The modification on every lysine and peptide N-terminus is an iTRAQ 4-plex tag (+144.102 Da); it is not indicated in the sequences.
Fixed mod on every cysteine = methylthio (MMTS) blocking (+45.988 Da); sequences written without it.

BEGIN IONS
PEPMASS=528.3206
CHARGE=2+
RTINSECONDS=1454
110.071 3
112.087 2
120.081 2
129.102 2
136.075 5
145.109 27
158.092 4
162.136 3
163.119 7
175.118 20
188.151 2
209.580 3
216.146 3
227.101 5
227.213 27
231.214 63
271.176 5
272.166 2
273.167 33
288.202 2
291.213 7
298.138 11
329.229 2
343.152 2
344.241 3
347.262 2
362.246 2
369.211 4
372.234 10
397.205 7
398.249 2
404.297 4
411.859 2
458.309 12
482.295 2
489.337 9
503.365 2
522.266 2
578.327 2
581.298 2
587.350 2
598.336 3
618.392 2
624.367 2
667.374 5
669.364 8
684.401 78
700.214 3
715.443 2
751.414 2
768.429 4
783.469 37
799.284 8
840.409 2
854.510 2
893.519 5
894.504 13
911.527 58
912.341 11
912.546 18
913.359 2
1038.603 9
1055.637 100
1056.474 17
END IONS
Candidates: {"QVPEAVLR": 0.99}
Mass error: +0.9 ppm; Order not fixed by the main ion series: none
Assignments: 112.087 is R-NH3 immonium, 145.109 is cleaved tag, 158.092 is y1-NH3, 175.118 is y1, 271.176 is y2-NH3, 273.167 is b1, 288.202 is y2, 298.138 is PEA internal, 344.241 is a2, 372.234 is b2, 397.205 is VPEA internal, 458.309 is y4, 581.298 is b4-NH3, 587.350 is y5, 598.336 is b4, 667.374 is y6-NH3, 669.364 is b5, 684.401 is y6, 751.414 is b6-NH3, 768.429 is b6, 783.469 is y7, 1055.637 is prec

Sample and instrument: Species in the dataset: Triticum aestivum and Triticum turgidum subsp. durum. Sample conditions: material: wholemeal flour (grain); extract: total extractable protein (50% 1-propanol, Tris-HCl, DTT), tryptic peptides; itraq mix: control cultivar (114, 116) and ATI-silenced line (115, 117). The digestion used trypsin. The instrument in this experiment was Q Exactive HF.